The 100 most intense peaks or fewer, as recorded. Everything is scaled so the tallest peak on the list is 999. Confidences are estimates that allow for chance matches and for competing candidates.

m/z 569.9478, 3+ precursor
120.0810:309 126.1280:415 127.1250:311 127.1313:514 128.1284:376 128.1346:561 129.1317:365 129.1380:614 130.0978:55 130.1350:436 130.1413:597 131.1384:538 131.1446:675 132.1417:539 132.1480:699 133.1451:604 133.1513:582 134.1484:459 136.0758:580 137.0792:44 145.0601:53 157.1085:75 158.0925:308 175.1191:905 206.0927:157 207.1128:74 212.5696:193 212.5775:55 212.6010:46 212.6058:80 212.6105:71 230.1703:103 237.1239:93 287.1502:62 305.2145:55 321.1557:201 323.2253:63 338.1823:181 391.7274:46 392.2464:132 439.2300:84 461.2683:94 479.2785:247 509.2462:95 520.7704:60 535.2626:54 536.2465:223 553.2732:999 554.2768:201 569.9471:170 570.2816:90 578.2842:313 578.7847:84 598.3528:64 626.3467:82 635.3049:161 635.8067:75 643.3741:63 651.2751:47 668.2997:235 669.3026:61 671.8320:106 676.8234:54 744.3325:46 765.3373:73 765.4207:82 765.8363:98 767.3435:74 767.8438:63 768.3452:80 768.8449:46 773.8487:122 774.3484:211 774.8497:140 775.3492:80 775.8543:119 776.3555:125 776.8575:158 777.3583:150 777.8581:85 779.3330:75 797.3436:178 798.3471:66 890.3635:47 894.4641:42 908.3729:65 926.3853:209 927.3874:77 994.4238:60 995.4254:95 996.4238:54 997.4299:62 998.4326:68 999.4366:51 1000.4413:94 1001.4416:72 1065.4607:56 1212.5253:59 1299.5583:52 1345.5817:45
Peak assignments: y4 (553.2732), y1 (175.1191), reporter (132.1480), reporter (131.1446), reporter (129.1380), reporter (133.1451), reporter (130.1413), reporter (133.1513), imm Y (136.0758), reporter (128.1346), reporter (132.1417), reporter (131.1384), reporter (127.1313), reporter (134.1484), reporter (130.1350), reporter (126.1280), reporter (128.1284), reporter (129.1317), b7^2 (578.2842), reporter (127.1250), imm F (120.0810), y1-NH3 (158.0925), b2 (479.2785), y5 (668.2997), y4-NH3 (536.2465), y7 (926.3853), y2-NH3 (321.1557), y4 isotope (554.2768), y2 (338.1823), y6 (797.3436), precursor^3 (569.9471), b8^2 (635.3049), b1 (392.2464), b2-H2O (461.2683), precursor^3 isotope (570.2816), b7^2 isotope (578.7847), y3 (439.2300), b4-NH3 (765.4207), b3 (626.3467), y7 isotope (927.3874), b8^2 isotope (635.8067), y1-H2O (157.1085), y6-H2O (779.3330), y6 isotope (798.3471), y7-H2O (908.3729), a3 (598.3528), y5 isotope (669.3026), b6^2 (520.7704), y9-NH3 (1212.5253), y8-NH3 (1065.4607), cleaved tag (305.2145), b9-H2O^2 (676.8234), y4-H2O (535.2626), y10-NH3 (1299.5583), y5-NH3 (651.2751), b4^2 (391.7274), imm Y isotope (137.0792), b5-NH3 (894.4641)
Candidates, best first:
- (tmtpro)-SSFREEDNTYR: 99%
Mods: a TMTpro tag on the N-terminus
Formula: C66[13C]7H111N19[15N]2O26
Backbone bonds with an ion: 10 of 10
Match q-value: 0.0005
Protein match: AP-1 complex subunit gamma-1 (Ap1g1, P22892)
Protein positions: 36-46
Neutral mass: 1706.822 Da
Order not fixed by the main ion series: none

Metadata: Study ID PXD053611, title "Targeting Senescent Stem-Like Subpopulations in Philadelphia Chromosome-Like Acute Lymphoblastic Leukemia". The origin of the sample is Mus musculus. Recorded for this sample: run type: fraction series; material: leukemia cells from xenograft; health: CRLF2-rearranged Ph-like B-cell acute lymphoblastic leukemia; treatment: ruxolitinib in vivo; extract: TiO2 phosphopeptide enrichment; mixed channels: ruxolitinib 0, 3, 7, 28, 56 days in two xenograft models; fraction: 18. The proteins underwent trypsin digestion. Acquisition: HCD on Q Exactive HF.